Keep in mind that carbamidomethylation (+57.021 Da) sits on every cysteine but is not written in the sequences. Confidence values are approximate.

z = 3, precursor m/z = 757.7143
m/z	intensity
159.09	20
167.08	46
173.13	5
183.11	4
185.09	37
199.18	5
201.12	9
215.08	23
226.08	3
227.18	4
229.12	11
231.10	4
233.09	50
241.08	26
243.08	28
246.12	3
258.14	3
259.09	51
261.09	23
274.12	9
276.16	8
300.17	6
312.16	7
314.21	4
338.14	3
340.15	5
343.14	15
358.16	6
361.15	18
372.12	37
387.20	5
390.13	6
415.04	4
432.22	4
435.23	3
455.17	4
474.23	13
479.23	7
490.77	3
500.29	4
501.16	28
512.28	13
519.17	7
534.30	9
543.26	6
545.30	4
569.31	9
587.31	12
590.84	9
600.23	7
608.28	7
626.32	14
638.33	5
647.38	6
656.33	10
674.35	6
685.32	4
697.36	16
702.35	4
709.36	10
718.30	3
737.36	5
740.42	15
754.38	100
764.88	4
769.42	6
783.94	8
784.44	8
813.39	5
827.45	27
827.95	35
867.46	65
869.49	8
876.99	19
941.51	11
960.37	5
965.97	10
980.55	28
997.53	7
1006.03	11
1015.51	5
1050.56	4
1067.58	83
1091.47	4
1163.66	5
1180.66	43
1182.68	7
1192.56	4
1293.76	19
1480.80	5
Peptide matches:
1. EMEEVSSWLLSLLGANHVEK 0.99
Modifications: none; Chemical formula: C100H159N25O33S; Error: -1.9 ppm; Bonds covered: 16 of 19; Measured neutral mass: 2270.121 Da; Stretches of unproven order: E1-M2, H17-V18, E19-K20
Peak annotations: 276.16 is y2 +EK | 512.28 is y4 +HV | 626.32 is y5 +N | 697.36 is y6 +A | 754.38 is y7 +G | 867.46 is y8 +L | 980.55 is y9 +L | 490.77 is y9++ | 1067.58 is y10 +S | 534.30 is y10++ | 1180.66 is y11 +L | 590.84 is y11++ | 1293.76 is y12 +L | 647.38 is y12++ | 740.42 is y13++ +W | 783.94 is y14++ +S | 827.45 is y15++ +S | 876.99 is y16++ +V | 941.51 is y17++ +E | 1006.03 is y18++ +E | 261.09 is b2 +EM | 390.13 is b3 +E | 519.17 is b4 +E | 1091.47 is b9 | 258.14 is y2-H2O | 737.36 is y7-NH3 | 1050.56 is y10-NH3 | 1163.66 is y11-NH3 | 997.53 is y18-NH3++ | 243.08 is b2-H2O | 372.12 is b3-H2O | 501.16 is b4-H2O | 600.23 is b5-H2O | 960.37 is b8-H2O | 233.09 is a2 | 173.13 is int. LS-CO | 183.11 is int. LS-H2O | 199.18 is int. LL-CO | 201.12 is int. LS | 227.18 is int. LL | 229.12 is int. EV | 231.10 is int. EE-CO | 241.08 is int. EE-H2O | 246.12 is int. SW-CO | 259.09 is int. EE | 274.12 is int. SW | 340.15 is int. EEV-H2O | 343.14 is int. SSW-H2O | 358.16 is int. EEV | 361.15 is int. SSW | 387.20 is int. SWL | 474.23 is int. SSWL | 500.29 is int. SWLL | 159.09 is Imm-W | 784.44 is y14++ isotope | 827.95 is y15++ isotope

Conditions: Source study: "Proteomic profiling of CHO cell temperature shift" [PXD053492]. The sample was taken from Cricetulus griseus. The sample: strain: CHO-K1 (monoclonal antibody producing); material: cells; medium: SFM-II; treatment: 37 °C (no shift). The digest was prepared with trypsin. Instrument: Orbitrap Eclipse; fragmentation: HCD.